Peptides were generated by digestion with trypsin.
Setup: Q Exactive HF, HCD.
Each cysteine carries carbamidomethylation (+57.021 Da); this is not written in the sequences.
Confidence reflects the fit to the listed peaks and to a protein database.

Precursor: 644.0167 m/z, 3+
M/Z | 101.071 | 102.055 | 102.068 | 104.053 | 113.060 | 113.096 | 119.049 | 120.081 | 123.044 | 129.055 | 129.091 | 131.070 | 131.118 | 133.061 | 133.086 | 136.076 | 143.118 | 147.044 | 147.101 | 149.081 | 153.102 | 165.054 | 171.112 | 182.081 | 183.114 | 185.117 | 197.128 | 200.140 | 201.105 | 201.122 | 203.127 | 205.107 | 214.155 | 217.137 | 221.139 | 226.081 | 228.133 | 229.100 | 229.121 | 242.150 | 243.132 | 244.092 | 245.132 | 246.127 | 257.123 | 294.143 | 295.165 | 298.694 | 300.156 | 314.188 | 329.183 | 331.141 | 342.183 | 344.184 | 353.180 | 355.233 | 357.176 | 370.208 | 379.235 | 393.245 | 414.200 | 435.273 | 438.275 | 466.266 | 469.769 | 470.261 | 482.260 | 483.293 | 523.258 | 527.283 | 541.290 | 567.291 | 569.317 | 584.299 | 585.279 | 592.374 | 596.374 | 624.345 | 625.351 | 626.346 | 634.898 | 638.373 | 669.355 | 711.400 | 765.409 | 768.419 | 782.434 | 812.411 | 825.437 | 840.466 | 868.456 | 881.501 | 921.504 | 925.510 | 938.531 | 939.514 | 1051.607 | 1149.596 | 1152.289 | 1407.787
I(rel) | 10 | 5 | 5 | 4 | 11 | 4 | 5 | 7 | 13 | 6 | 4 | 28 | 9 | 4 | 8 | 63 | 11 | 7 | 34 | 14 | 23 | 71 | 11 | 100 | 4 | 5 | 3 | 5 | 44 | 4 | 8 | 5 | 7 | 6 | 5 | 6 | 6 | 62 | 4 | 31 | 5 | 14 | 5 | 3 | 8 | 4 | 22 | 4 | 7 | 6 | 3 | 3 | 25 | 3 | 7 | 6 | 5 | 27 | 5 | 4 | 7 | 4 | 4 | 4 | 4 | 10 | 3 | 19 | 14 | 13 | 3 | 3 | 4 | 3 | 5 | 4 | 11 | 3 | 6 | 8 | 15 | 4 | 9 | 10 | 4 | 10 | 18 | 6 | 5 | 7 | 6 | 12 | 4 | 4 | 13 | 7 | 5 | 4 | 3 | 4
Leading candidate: LQQLIDAVGIENIPMIY
P(correct): 99%
Mods: none; Theoretical neutral mass: 1929.0281 Da; Precursor error: +0.1 ppm; Share of listed intensity explained: 41%; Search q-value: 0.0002; Neutral mass: 1929.028 Da; Peptide ends: one end was not made by the enzyme
What each peak is:
101.071,imm. Q
102.055,imm. E
104.053,imm. M
136.076,imm. Y
182.081,y1+
214.155,a2+
228.133,AVG internal
242.150,b2+
295.165,y2+
300.156,IDA internal
342.183,IPM internal
353.180,b3-NH3+
355.233,QLI internal
357.176,IEN internal
370.208,b3+
414.200,GIEN internal
466.266,b4-NH3+
470.261,QLID internal
483.293,b4+
523.258,y4+
596.374,b5+
711.400,b6+
765.409,b7-NH3+
782.434,b7+
881.501,b8+
921.504,b9-NH3+
938.531,b9+
1051.607,b10+
1407.787,b13+